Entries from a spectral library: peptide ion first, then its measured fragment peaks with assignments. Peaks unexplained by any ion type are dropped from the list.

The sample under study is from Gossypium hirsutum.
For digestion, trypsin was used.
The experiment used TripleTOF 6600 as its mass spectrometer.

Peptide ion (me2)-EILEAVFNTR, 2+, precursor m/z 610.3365
243.166  396 [a2], 253.155  130 [b2-H2O], 271.165  338 [b2], 384.246  113 [b3], 537.282  195 [y4], 636.350  333 [y5]
707.378  341 [y6], 836.426  491 [y7], 949.506  371 [y8], 1219.667  999 [precursor]
Estimated confidence: strong

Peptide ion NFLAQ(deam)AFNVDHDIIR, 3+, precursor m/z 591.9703
120.080  181 [imm. F], 175.119  72 [y1], 234.126  999 [a2], 262.117  580 [b2], 358.177  44 [b3-NH3], 375.199  235 [b3]
516.305  40 [y4], 768.393  68 [y6], 867.473  46 [y7], 981.509  113 [y8], 1128.577  145 [y9], 1199.619  170 [y10]
1328.665  128 [y11], 1399.697  848 [y12], 1512.784  409 [y13], 1773.889  150 [precursor]
Estimated confidence: strong
Next best: NFLAQAFNVDHDIIR isolated at M+1 [very weak]